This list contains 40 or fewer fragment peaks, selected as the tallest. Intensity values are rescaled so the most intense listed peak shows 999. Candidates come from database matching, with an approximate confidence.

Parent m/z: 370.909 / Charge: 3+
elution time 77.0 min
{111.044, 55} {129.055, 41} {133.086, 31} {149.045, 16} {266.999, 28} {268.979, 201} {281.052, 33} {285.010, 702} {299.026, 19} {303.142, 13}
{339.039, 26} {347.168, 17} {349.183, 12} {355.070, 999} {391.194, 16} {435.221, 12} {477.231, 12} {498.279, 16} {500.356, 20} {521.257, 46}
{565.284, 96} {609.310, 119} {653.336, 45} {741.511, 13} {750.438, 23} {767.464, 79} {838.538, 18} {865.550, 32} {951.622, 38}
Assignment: RLNNIRVLL 90%
Formula: C49H91N17O12 | Bonds covered: 3 of 8 | Protein: Rabankyrin-5 (ANKFY1, Q9P2R3) | Location: 984-992 | Order not fixed by the main ion series: R1-N4, V7-L9
Assignments: [(500.36, "y4"), (498.28, "b4"), (767.46, "b6"), (750.44, "b6-17")]

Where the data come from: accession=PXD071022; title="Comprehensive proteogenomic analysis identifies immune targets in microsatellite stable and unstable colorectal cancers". The analysed material came from Homo sapiens. Experimental condition: material: primary tumor tissue (colon); clinical group: colorectal adenocarcinoma; extract: HLA class I peptides (W6/32 immunoprecipitation). Keep in mind that nobody digested this sample with a protease before measuring it. These spectra were measured on Orbitrap Ascend.